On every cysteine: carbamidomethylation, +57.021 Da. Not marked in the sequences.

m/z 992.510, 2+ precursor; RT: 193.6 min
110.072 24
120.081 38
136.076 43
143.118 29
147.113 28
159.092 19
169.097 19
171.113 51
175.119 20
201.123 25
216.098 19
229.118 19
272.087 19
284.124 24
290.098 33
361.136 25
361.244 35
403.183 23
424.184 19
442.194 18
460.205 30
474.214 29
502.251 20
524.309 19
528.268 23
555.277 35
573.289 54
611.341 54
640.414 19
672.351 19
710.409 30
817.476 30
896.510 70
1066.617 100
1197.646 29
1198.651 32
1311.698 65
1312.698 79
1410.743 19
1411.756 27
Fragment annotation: 147.113 -> y1 +K; 361.244 -> y3 +TL; 524.309 -> y4 +Y; 611.341 -> y5 +S; 710.409 -> y6 +V; 896.510 -> y8 +SV; 1066.617 -> y10 +GI; 1197.646 -> y11 +M; 1411.756 -> y13 +VN[Deamidated]; 171.113 -> b2 +VA; 460.205 -> b5 +SSD; 573.289 -> b6 +L; 672.351 -> b7 +V; 442.194 -> b5-H2O; 555.277 -> b6-H2O; 143.118 -> a2; 201.123 -> internal IS; 229.118 -> internal DL; 272.087 -> internal SSD-H2O; 290.098 -> internal SSD; 361.136 -> internal ASSD; 403.183 -> internal SSDL; 136.076 -> imm(Y); 1198.651 -> y11 M+1
Ranked matches: {"VASSDLVN[Deamidated]MGISVVSYTLK": "strong, 85%"}
Chemical formula: C87H146N20O30S
Monoisotopic mass: 1983.0234 Da
Backbone bonds with an ion: 12 of 18
Source protein: Flotillin-1 (FLOT1, O75955)
Measured neutral mass: 1983.005 Da

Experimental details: Sampled organism(s): Homo sapiens. Proteome characterization of gland-confined prostate tumours and adjacent non-malignant prostate tissue from formalin-fixed paraffin-embedded radical prostatectomy specimens. Each sample was quantified against a spiked-in Super-SILAC standard and fractionated by strong anion exchange; this part holds five samples of six fractions each. Conditions of this sample: material: prostate tissue, formalin-fixed paraffin-embedded; method: Super-SILAC spike-in standard, SAX fractionation, Q Exactive; extract: whole cell protein extract, FASP digest. Digestion protease: trypsin. Which fragmentation method? HCD.